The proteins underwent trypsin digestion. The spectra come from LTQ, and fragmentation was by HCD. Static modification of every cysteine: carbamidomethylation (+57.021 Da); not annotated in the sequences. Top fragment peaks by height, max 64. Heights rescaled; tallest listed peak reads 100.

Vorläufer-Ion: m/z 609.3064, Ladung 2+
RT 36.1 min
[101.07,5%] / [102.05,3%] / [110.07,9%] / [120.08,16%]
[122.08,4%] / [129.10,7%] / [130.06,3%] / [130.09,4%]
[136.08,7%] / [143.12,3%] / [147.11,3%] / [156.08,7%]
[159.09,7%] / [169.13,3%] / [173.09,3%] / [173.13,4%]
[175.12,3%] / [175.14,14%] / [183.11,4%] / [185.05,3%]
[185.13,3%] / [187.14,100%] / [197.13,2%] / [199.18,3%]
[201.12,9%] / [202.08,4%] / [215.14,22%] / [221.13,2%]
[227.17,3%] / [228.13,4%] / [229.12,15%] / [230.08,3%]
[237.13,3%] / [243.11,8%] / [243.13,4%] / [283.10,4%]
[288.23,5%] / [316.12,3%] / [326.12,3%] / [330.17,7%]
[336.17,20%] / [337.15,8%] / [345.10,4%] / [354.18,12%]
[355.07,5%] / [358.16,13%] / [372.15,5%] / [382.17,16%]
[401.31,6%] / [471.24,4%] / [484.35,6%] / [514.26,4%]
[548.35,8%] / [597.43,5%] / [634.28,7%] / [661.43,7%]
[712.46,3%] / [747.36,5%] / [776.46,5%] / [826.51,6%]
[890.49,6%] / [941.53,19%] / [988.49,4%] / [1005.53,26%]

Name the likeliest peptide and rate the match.
LDELIYVESH, 99%

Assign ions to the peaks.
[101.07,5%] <none> / [102.05,3%] <immonium E> / [110.07,9%] <immonium H> / [120.08,16%] <none>
[122.08,4%] <none> / [129.10,7%] <none> / [130.06,3%] <none> / [130.09,4%] <none>
[136.08,7%] <immonium Y> / [143.12,3%] <none> / [147.11,3%] <none> / [156.08,7%] <y1>
[159.09,7%] <none> / [169.13,3%] <none> / [173.09,3%] <none> / [173.13,4%] <none>
[175.12,3%] <none> / [175.14,14%] <none> / [183.11,4%] <none> / [185.05,3%] <none>
[185.13,3%] <none> / [187.14,100%] <none> / [197.13,2%] <none> / [199.18,3%] <none>
[201.12,9%] <a2> / [202.08,4%] <none> / [215.14,22%] <none> / [221.13,2%] <none>
[227.17,3%] <none> / [228.13,4%] <none> / [229.12,15%] <b2> / [230.08,3%] <none>
[237.13,3%] <none> / [243.11,8%] <y2> / [243.13,4%] <none> / [283.10,4%] <none>
[288.23,5%] <none> / [316.12,3%] <none> / [326.12,3%] <none> / [330.17,7%] <a3>
[336.17,20%] <none> / [337.15,8%] <none> / [345.10,4%] <none> / [354.18,12%] <none>
[355.07,5%] <none> / [358.16,13%] <b3> / [372.15,5%] <y3> / [382.17,16%] <none>
[401.31,6%] <none> / [471.24,4%] <b4> / [484.35,6%] <none> / [514.26,4%] <none>
[548.35,8%] <none> / [597.43,5%] <none> / [634.28,7%] <y5> / [661.43,7%] <none>
[712.46,3%] <none> / [747.36,5%] <y6> / [776.46,5%] <none> / [826.51,6%] <none>
[890.49,6%] <none> / [941.53,19%] <none> / [988.49,4%] <none> / [1005.53,26%] <none>

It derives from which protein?
Phosphoribulokinase, chloroplastic (At1g32060, P25697), residues 326 to 335.

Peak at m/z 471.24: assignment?
The ion b4 accounts for m/z 471.24: the first 4 residues (LDEL), charge 1+.

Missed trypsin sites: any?
Count: 0.

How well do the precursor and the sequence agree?
Calculated m/z: 609.3061; error: +0.6 ppm.